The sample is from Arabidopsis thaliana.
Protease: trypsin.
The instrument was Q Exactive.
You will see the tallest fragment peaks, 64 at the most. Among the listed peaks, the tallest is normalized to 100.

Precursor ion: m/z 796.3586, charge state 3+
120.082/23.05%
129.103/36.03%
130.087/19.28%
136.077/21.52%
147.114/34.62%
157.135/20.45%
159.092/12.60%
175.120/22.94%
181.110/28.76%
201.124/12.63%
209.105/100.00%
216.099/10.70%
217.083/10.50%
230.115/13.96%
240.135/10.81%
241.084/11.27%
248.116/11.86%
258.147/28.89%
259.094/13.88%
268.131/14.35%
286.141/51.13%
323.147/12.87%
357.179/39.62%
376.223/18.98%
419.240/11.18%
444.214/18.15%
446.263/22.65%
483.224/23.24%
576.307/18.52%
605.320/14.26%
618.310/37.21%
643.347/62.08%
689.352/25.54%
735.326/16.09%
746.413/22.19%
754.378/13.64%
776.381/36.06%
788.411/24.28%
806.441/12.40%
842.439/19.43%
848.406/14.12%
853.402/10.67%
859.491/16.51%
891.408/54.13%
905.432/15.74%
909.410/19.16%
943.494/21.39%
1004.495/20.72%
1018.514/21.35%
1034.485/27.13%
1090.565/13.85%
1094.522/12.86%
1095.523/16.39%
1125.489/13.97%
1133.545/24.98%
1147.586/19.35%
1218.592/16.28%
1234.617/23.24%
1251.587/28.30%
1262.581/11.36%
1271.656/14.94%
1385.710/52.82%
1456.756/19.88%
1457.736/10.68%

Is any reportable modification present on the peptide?
Yes. What should be reported: carbamidomethylation on C8.

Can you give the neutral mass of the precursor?
2386.054 Da, the result of (m/z minus 1.00728) times 3.

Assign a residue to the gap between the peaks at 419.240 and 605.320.
The difference is 186.080, which corresponds to tryptophan (W), residue mass 186.079.

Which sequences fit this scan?
AHPLWSGC[+57.0215]SEEELDSAGDGLEK [confident]

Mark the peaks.
y1 147.114 | y4 446.263 | y6 618.310 | y7 689.352 | y8 776.381 | y9 891.408 | y10 1004.495 | y11 1133.545 | y12 1262.581 | b2 209.105 | b4 419.240 | b5 605.320 | b8 909.410 | b10 1125.489 | y1-18 129.103 | y1-17 130.087 | y2-18 258.147 | a2 181.110 | int. SAG 216.099 | int. DGL 286.141 | imm W 159.092

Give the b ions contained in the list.
b2, b4, b5, b8 and b10.

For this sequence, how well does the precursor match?
The calculated value is m/z 796.3534, and the resulting error is +6.6 ppm.

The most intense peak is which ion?
At m/z 209.105 the ion is b2, which denotes the first 2 residues (AH), charge 1+.

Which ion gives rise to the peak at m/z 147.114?
At m/z 147.114 the ion is y1, which denotes the last residue (K), charge 1+.